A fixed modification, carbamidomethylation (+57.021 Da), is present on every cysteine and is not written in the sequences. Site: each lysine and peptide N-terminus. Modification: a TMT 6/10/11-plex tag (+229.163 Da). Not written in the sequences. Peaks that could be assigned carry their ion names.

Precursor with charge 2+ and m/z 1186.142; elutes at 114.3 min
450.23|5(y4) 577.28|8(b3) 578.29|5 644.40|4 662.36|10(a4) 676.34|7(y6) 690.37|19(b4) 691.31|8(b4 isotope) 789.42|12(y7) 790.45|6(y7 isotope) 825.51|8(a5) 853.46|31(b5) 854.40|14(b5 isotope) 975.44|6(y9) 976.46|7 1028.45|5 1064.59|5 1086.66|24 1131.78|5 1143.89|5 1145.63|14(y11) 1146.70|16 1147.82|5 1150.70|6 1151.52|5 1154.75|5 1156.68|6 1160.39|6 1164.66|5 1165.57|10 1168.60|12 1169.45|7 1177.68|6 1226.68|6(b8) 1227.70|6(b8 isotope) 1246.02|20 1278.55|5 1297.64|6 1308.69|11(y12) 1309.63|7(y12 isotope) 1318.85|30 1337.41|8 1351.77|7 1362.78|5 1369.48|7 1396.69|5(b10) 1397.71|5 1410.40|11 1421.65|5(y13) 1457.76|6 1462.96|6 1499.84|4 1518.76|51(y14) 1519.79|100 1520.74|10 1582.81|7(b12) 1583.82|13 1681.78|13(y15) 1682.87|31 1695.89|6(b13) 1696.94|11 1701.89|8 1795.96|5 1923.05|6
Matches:
* SPYLYPLYGLGELPQ(deam)GFAR - 90%
Elemental formula: C111[13C]4H168N23[15N]O30
Calculated monoisotopic mass: 2370.2463 Da
Explained intensity: 37%
Cleavages seen: 10 of 18
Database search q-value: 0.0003
Observed mass: 2370.269 Da

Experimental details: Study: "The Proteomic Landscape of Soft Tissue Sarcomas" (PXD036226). Sample origin: Homo sapiens. Experimental condition: material: formalin-fixed paraffin-embedded tumour tissue; clinical group: soft tissue sarcoma; mixed: 10 sarcoma patient samples plus pooled reference; fraction: high-pH fraction 04. Digest: trypsin. Spectra were recorded on Orbitrap Fusion Lumos using CID fragmentation. Fragment tolerance: 0.5 m/z.